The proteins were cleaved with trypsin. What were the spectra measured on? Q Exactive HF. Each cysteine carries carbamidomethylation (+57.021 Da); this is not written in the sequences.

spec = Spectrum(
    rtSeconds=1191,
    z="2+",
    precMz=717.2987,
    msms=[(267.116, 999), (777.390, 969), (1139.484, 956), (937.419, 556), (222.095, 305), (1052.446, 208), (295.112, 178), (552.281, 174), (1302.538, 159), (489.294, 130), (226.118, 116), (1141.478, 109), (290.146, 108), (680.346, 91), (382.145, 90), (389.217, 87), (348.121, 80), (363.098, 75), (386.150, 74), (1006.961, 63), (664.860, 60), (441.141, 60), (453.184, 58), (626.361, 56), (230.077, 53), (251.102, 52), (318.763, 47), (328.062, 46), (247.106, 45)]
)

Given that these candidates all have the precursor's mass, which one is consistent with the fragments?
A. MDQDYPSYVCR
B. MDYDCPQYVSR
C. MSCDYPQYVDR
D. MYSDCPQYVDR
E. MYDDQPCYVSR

Candidate D. Looking at matched b and y ions, we get 1 for A, 1 for B, 6 for C, 11 for D and 3 for E.

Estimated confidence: firm
Interpreted peaks: 290.146 -> y2 | 389.217 -> y3 | 552.281 -> y4 | 680.346 -> y5 | 777.390 -> y6 | 937.419 -> y7 | 1052.446 -> y8 | 1139.484 -> y9 | 1302.538 -> y10 | 295.112 -> b2 | 382.145 -> b3 | 267.116 -> a2 | 226.118 -> int(PQ) | 251.102 -> int(YS) | 363.098 -> int(SDC) | 386.150 -> int(CPQ)